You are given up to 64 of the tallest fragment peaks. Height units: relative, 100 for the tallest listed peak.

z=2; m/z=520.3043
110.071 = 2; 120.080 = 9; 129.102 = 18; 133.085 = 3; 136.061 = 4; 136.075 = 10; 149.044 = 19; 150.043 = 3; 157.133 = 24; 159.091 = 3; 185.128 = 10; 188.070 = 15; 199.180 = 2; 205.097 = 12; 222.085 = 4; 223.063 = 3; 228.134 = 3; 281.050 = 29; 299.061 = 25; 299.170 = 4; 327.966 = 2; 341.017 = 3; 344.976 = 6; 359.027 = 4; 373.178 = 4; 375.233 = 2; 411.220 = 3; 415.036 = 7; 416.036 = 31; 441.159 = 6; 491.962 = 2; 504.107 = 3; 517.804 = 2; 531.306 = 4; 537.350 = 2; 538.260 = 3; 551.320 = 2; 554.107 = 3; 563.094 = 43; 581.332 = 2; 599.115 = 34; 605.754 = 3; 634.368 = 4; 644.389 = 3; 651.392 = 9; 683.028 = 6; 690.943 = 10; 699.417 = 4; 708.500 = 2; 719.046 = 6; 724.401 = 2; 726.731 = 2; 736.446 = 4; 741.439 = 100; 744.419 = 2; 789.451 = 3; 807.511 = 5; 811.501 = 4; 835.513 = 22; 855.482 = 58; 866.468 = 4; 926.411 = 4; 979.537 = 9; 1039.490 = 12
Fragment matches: 157.133 a2; 159.091 imm(W); 185.128 b2; 205.097 y1; 299.170 b3; 531.306 y4; 537.350 internal PLRAV; 644.389 y5; 736.446 b7; 741.439 y6; 835.513 b8; 855.482 y7
Rank 1: ALNPLRAVW
Reliability: very strong
Modified residues: none; Explained intensity: 38%; Bonds covered: 6 of 8; Measured neutral mass: 1038.594 Da; Stretches of unproven order: A1-L2, R6-A7

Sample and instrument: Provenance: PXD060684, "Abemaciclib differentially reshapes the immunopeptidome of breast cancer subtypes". This one is from Homo sapiens. Sample conditions: strain: CAMA-1; material: cell line; health: breast adenocarcinoma (HR+); treatment: vehicle (DMSO). Protease: none. MS instrument: LTQ FT.